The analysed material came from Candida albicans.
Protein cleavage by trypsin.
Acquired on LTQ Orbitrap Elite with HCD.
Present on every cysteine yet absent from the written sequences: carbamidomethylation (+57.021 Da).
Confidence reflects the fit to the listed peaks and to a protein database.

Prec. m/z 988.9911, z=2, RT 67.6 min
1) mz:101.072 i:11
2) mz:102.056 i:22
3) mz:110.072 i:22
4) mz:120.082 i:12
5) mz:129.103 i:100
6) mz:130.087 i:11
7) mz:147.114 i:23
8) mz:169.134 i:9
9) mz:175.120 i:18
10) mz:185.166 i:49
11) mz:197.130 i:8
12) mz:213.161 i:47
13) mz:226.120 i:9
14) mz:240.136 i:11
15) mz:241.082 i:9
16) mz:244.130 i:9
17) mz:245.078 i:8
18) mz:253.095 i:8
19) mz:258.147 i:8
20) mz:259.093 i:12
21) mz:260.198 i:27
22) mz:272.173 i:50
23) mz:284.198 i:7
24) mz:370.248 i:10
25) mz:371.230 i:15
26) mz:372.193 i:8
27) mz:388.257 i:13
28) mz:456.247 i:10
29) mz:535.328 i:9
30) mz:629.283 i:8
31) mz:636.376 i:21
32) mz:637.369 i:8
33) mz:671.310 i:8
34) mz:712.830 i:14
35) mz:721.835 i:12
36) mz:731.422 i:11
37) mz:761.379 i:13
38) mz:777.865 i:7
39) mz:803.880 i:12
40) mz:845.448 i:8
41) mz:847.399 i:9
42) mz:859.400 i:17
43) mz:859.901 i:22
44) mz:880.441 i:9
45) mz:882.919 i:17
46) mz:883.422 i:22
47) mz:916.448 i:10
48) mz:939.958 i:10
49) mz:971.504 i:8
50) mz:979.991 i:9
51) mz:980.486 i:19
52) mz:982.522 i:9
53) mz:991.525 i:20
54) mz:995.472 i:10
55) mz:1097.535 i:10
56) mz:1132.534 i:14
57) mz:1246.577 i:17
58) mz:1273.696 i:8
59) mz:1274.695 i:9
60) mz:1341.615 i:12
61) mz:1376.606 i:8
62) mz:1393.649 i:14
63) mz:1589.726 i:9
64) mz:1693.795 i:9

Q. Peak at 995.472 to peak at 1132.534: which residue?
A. Gap of 137.062 observed, consistent with residue mass 137.059 for histidine (H).

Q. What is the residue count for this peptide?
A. Its length is 17 residues.

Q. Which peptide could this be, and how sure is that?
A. VLAGDKFNHDEDTFQLK, almost certain, 99%

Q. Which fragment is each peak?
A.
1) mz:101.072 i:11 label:immonium Q
2) mz:102.056 i:22 label:immonium E
3) mz:110.072 i:22 label:immonium H
4) mz:120.082 i:12 label:immonium F
5) mz:129.103 i:100 label:y1-H2O
6) mz:130.087 i:11 label:y1-NH3
7) mz:147.114 i:23 label:y1
8) mz:169.134 i:9 label:?
9) mz:175.120 i:18 label:?
10) mz:185.166 i:49 label:a2
11) mz:197.130 i:8 label:?
12) mz:213.161 i:47 label:b2
13) mz:226.120 i:9 label:?
14) mz:240.136 i:11 label:?
15) mz:241.082 i:9 label:?
16) mz:244.130 i:9 label:DK internal
17) mz:245.078 i:8 label:DE internal
18) mz:253.095 i:8 label:HD internal
19) mz:258.147 i:8 label:?
20) mz:259.093 i:12 label:?
21) mz:260.198 i:27 label:y2
22) mz:272.173 i:50 label:?
23) mz:284.198 i:7 label:b3
24) mz:370.248 i:10 label:y3-H2O
25) mz:371.230 i:15 label:y3-NH3
26) mz:372.193 i:8 label:AGDK internal
27) mz:388.257 i:13 label:y3
28) mz:456.247 i:10 label:b5
29) mz:535.328 i:9 label:y4
30) mz:629.283 i:8 label:?
31) mz:636.376 i:21 label:y5
32) mz:637.369 i:8 label:?
33) mz:671.310 i:8 label:b12 2+
34) mz:712.830 i:14 label:b13-H2O 2+
35) mz:721.835 i:12 label:b13 2+
36) mz:731.422 i:11 label:?
37) mz:761.379 i:13 label:y12 2+
38) mz:777.865 i:7 label:?
39) mz:803.880 i:12 label:?
40) mz:845.448 i:8 label:b8
41) mz:847.399 i:9 label:y14 2+
42) mz:859.400 i:17 label:b15 2+
43) mz:859.901 i:22 label:b15 2+ isotope
44) mz:880.441 i:9 label:y7
45) mz:882.919 i:17 label:y15 2+
46) mz:883.422 i:22 label:y15 2+ isotope
47) mz:916.448 i:10 label:?
48) mz:939.958 i:10 label:?
49) mz:971.504 i:8 label:?
50) mz:979.991 i:9 label:p-H2O 2+
51) mz:980.486 i:19 label:p-NH3 2+
52) mz:982.522 i:9 label:b9
53) mz:991.525 i:20 label:?
54) mz:995.472 i:10 label:y8
55) mz:1097.535 i:10 label:b10
56) mz:1132.534 i:14 label:y9
57) mz:1246.577 i:17 label:y10
58) mz:1273.696 i:8 label:?
59) mz:1274.695 i:9 label:?
60) mz:1341.615 i:12 label:b12
61) mz:1376.606 i:8 label:?
62) mz:1393.649 i:14 label:y11
63) mz:1589.726 i:9 label:b14
64) mz:1693.795 i:9 label:y14

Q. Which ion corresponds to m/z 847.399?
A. At m/z 847.399 the ion is y14 2+, which denotes the last 14 residues (GDKFNHDEDTFQLK), charge 2+.

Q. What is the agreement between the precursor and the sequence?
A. Since the calculated m/z is 988.9893, the error works out to +1.9 ppm.

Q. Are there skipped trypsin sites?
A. 1 skipped, after K6.